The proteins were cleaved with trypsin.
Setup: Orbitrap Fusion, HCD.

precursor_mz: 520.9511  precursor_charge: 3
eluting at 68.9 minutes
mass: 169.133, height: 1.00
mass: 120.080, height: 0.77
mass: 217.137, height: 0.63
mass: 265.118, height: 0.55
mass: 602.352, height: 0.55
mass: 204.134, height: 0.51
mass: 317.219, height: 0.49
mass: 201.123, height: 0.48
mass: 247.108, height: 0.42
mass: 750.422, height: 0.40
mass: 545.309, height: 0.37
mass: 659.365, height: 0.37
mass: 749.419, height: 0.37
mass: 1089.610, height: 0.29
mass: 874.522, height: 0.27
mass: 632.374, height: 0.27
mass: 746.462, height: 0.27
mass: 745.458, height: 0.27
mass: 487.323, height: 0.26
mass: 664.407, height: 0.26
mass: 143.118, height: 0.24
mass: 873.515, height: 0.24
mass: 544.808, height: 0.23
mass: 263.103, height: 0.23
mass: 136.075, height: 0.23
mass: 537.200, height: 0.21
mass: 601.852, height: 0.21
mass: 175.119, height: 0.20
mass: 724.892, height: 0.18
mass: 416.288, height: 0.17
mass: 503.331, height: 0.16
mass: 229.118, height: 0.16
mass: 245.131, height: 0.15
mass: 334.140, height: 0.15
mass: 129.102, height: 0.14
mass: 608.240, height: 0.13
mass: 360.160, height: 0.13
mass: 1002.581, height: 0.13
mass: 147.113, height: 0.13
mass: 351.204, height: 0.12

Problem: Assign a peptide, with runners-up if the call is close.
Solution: LMDISQQLETVKR (0.99)

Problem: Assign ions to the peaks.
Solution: 175.12: y1; 217.14: a2; 245.13: b2; 360.16: b3; 503.33: y4; 544.81: y9^2; 632.37: y5; 745.46: y6; 873.52: y7; 874.52: y7 13C

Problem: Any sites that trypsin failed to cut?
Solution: Yes, 1; the enzyme did not cut after K12.

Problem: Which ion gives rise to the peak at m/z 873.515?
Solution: m/z 873.515 is assigned as y7, that is, the last 7 residues (QLETVKR), charge 1+.

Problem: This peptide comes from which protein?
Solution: Long chain acyl-CoA synthetase 9, chloroplastic (LACS9, Q9CAP8), residues 192 to 204; the same sequence is also encoded elsewhere (other genes: 1).

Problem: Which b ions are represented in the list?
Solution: b2 and b3.